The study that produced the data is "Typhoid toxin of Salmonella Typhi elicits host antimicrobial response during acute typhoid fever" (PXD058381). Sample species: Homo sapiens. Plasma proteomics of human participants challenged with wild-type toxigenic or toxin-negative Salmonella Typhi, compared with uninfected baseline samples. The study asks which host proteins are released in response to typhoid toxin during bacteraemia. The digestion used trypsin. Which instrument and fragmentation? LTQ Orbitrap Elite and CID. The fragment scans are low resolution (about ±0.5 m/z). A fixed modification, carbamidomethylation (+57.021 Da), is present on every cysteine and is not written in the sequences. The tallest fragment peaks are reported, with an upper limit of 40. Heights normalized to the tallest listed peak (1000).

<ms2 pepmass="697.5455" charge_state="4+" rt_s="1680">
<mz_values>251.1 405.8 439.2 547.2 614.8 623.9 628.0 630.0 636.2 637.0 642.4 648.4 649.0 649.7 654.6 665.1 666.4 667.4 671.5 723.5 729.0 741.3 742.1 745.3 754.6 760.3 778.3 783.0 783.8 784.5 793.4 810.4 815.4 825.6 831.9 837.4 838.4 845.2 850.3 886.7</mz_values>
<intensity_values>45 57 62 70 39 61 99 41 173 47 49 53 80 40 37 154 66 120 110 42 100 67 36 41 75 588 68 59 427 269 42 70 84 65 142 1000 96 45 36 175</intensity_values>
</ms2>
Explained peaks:
| m/z | ion |
|---|---|
| 837.4 | y23³⁺ |
| 760.3 | y21³⁺ |
| 783.8 | y22³⁺ |
| 784.5 | y15-H2O²⁺ |
| 636.2 | y12²⁺ |
| 671.5 | y13²⁺ |
| 729.0 | y14²⁺ |
| 810.4 | y8 |
| 439.2 | b3 |
| 405.8 | y8²⁺ |
| 251.1 | a2 |
| 845.2 | b7 |
| 723.5 | y7 |
Candidate sequences:
#1 MFCAGYDTKQEDACQGDSGGPHVTR, firm, 99%
Mods: only the fixed ones | Theoretical neutral mass: 2786.1483 Da | Matched intensity: 61% | Cleavages seen: 9 of 24 | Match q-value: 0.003 | Protein's organism: Homo sapiens | Neutral mass: 2786.153 Da | Termini: one end was not made by the enzyme